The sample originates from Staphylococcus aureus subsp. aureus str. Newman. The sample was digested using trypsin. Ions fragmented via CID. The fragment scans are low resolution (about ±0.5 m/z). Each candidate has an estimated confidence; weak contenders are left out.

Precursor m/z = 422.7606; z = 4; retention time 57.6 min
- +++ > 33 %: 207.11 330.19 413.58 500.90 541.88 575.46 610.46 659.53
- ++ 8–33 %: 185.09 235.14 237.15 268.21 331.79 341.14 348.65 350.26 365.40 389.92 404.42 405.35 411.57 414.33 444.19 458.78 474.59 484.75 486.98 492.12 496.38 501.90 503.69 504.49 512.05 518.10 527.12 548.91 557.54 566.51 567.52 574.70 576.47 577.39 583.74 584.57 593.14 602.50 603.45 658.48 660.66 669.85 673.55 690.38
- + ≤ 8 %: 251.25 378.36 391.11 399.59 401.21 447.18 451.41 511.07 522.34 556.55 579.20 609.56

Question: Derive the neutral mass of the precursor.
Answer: 1687.013 Da, the result of (m/z minus 1.00728) times 4.

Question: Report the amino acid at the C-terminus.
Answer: Lysine, K.

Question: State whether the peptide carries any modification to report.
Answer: Yes, this peptide carries a heavy SILAC label on K7 and a heavy SILAC label on K15.

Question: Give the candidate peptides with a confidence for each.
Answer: HVITANK(+8)DLLAVHLK(+8)
Match probability: 99%

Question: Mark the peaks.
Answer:
- y2 +LK(+8), 268.21
- y3 +H, 405.35
- y4 +V, 504.49
- y5 +A, 575.46
- y7²⁺ +LL, 401.21
- y8²⁺ +D, 458.78
- y9²⁺ +K(+8), 527.12
- y11³⁺ +AN, 413.58
- y12³⁺ +T, 447.18
- b2 +HV, 237.15
- b3 +I, 350.26
- b4 +T, 451.41
- b5 +A, 522.34
- b9²⁺, 500.90
- b11²⁺ +LA, 593.14
- y2-NH3, 251.25
- y5 M+1, 576.47

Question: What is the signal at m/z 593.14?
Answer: m/z 593.14 = b11²⁺; the first 11 residues (HVITANKDLLA), charge 2+.

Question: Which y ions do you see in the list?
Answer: y2, y3, y4, y5, y7, y8, y9, y11 and y12.